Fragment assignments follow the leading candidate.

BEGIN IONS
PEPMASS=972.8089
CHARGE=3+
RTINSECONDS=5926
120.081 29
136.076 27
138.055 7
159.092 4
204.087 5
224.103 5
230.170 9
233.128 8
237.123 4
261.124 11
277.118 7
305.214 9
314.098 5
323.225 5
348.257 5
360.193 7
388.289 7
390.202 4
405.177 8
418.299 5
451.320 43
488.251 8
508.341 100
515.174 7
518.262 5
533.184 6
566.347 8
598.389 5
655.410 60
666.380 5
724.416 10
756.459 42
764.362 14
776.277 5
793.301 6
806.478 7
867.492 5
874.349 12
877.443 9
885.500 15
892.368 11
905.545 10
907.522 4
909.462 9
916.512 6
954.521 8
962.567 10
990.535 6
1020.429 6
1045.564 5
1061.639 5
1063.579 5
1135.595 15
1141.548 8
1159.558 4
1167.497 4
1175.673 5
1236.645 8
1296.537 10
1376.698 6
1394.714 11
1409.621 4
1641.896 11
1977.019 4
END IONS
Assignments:
| m/z | ion |
|---|---|
| 508.341 | y2 |
| 655.410 | y3 |
| 451.320 | y1 |
| 756.459 | y4 |
| 120.081 | imm(F) |
| 136.076 | imm(Y) |
| 885.500 | y5 |
| 1135.595 | y7 |
| 764.362 | PYVQFE internal |
| 892.368 | b8 |
| 261.124 | PY internal |
| 1394.714 | y10 |
| 1296.537 | b11 |
| 305.214 | tag ion |
| 1236.645 | y8 |
| 405.177 | QFE internal |
| 954.521 | y6-H2O |
| 488.251 | PYVQ internal |
| 233.128 | PY-CO internal |
| 360.193 | PYV internal |
| 515.174 | b5-H2O |
| 277.118 | FE internal |
| 1020.429 | b9 |
| 1376.698 | y10-H2O |
| 793.301 | b7 |
| 533.184 | b5 |
| 314.098 | b3-H2O |
| 867.492 | y5-H2O |
| 518.262 | QFEI internal |
| 776.277 | b7-NH3 |
| 1409.621 | b12 |
| 1167.497 | b10 |
| 390.202 | FEI internal |
Ranking:
1. EDSSNPYVQFEILGTTYSETFGK[TMTpro]: near certain, 99%
Modifications: a TMTpro tag on K23
Elemental formula: C125[13C]7H195N27[15N]2O45
Precursor mass error: +0.4 ppm
Backbone bonds with an ion: 15 of 22
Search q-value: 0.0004
Protein's organism: Rattus norvegicus
Order taken from the database: E1-N5, P6-Y7, G14-T15, Y17-S18

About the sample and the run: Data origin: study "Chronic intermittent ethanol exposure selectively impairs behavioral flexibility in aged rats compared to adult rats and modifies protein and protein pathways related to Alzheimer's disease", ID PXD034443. In terms of species, the sample is from Rattus norvegicus. Conditions of this sample: material: hippocampus; time: young adult (8 weeks old at start); tmt mix: ethanol gavage and water gavage rats; fraction: 21. The protease here was trypsin. Mass spectrometer used: Q Exactive HF.